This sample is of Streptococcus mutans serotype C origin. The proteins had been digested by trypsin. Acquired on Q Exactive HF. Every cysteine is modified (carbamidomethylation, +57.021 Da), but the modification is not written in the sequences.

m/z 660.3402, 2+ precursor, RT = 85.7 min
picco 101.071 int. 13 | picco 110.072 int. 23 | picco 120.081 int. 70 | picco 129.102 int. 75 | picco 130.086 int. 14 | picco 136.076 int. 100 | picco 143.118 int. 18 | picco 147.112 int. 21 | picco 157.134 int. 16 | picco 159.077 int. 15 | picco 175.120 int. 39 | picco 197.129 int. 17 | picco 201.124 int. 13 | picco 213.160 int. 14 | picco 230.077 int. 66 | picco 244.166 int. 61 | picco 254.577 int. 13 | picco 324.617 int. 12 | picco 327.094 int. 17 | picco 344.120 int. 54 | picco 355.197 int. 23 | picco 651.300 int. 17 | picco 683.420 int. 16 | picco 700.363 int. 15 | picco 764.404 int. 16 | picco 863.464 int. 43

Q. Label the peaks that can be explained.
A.
ion	m/z
y1	147.112
y2	244.166
y6	764.404
y7	863.464
b2	230.077
b3	344.120
y1-H2O	129.102
y1-NH3	130.086
y3-H2O	355.197
b3-NH3	327.094
int(IV)	213.160
imm F	120.081

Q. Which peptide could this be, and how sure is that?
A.
  DNNIVIFMEPK	very likely, 90%

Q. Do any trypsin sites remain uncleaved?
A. No missed cleavages.